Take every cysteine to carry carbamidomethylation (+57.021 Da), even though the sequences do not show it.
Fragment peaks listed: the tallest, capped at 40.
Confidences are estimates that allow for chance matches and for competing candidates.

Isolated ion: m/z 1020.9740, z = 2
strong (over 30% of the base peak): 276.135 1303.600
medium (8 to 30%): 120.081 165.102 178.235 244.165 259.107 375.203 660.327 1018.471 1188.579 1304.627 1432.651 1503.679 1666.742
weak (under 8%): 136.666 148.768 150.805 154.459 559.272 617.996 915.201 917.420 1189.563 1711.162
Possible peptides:
* FQVYAEN[Deamidated]GITEQTGEEPK (confidence 0.95)
Modified residues: deamidation on N7
Formula: C89H133N21O34
Error: +0.5 ppm
Intensity explained: 80%
Residues whose order the peaks leave open: F1-Q2, G8-I9, E11-Q12, G14-E16, P17-K18
What each peak is:
mz,ion
244.17,y2
559.27,y5
660.33,y6
917.42,y8
1018.47,y9
1188.58,y11
1303.60,y12
1432.65,y13
1503.68,y14
1666.74,y15
276.14,b2
375.20,b3
259.11,b2-NH3
120.08,imm F

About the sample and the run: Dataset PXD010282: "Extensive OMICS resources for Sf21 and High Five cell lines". Species listed for the study: Spodoptera frugiperda and Trichoplusia ni. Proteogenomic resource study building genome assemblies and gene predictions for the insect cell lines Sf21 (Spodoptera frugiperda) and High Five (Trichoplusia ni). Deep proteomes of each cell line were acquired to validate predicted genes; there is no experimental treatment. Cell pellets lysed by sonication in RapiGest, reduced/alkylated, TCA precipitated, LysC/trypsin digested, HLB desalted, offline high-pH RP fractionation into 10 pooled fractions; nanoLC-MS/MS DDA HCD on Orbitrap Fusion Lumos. Sample conditions: strain: High Five; material: cells; extract: tryptic peptides, high pH reversed-phase prefractionated; method: MaxQuant Andromeda peak list, HCD FTMS. Digested with trypsin. Fragment m/z values are singly charged equivalents where a charge could be assigned, and as recorded otherwise.